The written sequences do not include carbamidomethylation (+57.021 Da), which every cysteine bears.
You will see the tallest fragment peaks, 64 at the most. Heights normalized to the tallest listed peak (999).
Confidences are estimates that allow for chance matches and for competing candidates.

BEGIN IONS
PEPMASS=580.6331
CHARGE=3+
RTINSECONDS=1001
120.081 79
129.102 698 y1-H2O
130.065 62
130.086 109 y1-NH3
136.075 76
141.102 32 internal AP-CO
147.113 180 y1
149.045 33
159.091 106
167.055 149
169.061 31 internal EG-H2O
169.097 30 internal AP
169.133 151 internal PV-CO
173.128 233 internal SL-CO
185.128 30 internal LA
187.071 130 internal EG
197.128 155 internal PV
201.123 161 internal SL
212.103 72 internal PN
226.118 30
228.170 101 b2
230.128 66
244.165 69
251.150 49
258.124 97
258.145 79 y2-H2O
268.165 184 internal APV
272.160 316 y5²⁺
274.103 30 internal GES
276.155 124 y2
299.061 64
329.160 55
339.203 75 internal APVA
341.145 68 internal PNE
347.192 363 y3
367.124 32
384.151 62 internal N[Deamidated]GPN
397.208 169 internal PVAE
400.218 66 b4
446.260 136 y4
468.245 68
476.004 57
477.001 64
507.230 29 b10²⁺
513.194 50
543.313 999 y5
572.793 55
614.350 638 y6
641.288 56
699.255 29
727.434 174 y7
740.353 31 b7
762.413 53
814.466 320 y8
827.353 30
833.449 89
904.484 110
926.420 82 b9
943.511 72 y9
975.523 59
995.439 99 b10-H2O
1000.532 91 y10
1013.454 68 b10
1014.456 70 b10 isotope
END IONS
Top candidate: VKN[Deamidated]GPNEGESLAPVAEK
Chance of being right: 95%
Modified residues: deamidation on N3; Chemical formula: C74H122N20O28; Theoretical neutral mass: 1738.8737 Da; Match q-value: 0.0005; Protein's organism: Roseburia intestinalis; Order not fixed by the main ion series: V1-K2, N3-G4, P5-E7

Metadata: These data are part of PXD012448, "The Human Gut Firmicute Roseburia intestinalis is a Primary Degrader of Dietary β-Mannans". The sample derives from Roseburia intestinalis L1-82. Mid-exponential cultures; bead-beating lysis, TCA precipitation, SDS-PAGE cut into five slices, in-gel tryptic digestion, C18 ZipTip desalting; nanoLC-MS/MS on Q Exactive; MaxQuant label-free quantification. Recorded for this sample: strain: L1-82; genome: PRJNA30005; medium: YCFA with 0.5% glucose; time: mid-exponential phase. Digestion: trypsin. Measured on Q Exactive (HCD).